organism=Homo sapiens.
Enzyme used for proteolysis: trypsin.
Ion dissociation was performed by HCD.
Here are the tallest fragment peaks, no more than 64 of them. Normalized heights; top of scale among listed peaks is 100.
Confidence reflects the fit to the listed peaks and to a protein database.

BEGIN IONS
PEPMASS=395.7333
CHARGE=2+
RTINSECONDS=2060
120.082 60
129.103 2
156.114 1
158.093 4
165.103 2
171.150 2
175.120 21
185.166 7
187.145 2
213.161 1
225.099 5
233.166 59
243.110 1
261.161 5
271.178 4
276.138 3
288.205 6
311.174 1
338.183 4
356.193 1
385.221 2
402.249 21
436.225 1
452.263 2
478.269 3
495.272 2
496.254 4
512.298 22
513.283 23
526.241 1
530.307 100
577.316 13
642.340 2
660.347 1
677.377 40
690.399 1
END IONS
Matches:
1. LFQNLR - 75%
2. LFQNIR - 25%
The sequence fits with Ile and with Leu.
Fragment annotation, taking the likeliest candidate: 530.307 y_4; 120.082 imm(F); 233.166 a_2; 677.377 y_5; 513.283 y_4-NH3; 512.298 y_4-H2O; 402.249 y_3; 175.120 y_1; 288.205 y_2; 261.161 b_2; 158.093 y_1-NH3; 271.178 y_2-NH3; 276.138 int. FQ; 385.221 y_3-NH3; 660.347 y_5-NH3; 243.110 int. QN; 356.193 int. QNL